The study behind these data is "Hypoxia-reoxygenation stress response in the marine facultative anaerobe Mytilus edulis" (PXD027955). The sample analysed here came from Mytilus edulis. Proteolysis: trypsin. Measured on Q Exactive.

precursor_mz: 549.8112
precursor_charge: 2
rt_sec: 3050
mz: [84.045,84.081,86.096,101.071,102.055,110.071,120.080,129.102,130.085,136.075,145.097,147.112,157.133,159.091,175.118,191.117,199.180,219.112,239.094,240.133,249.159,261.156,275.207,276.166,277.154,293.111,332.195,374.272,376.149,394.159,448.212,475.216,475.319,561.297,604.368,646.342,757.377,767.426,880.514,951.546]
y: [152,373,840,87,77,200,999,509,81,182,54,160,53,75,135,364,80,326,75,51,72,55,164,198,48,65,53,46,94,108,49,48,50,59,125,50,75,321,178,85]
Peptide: FAIYETVKK (confidence 99%)
Theoretical neutral mass: 1097.6121 Da | Error: -3.9 ppm | Share of listed intensity explained: 80% | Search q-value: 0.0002 | Protein match: Protein HID1,Mitochondrial dicarboxylate carrier,Mitochondrial dicarboxylate transporter (MEDL_43904, A0A8S3TBQ1) | Protein's organism: Mytilus edulis
Peak annotations:
147.112,y1 +K
275.207,y2 +K
374.272,y3 +V
475.319,y4 +T
604.368,y5 +E
767.426,y6 +Y
880.514,y7 +I
951.546,y8 +A
219.112,b2 +FA
332.195,b3 +I
129.102,y1-H2O
130.085,y1-NH3
191.117,a2
249.159,int IY-CO
277.154,int IY
293.111,int YE
376.149,int YET-H2O
394.159,int YET
84.045,imm(E-H2O)
84.081,imm(K-NH3)
86.096,imm(L/I)
102.055,imm(E)
120.080,imm(F)
136.075,imm(Y)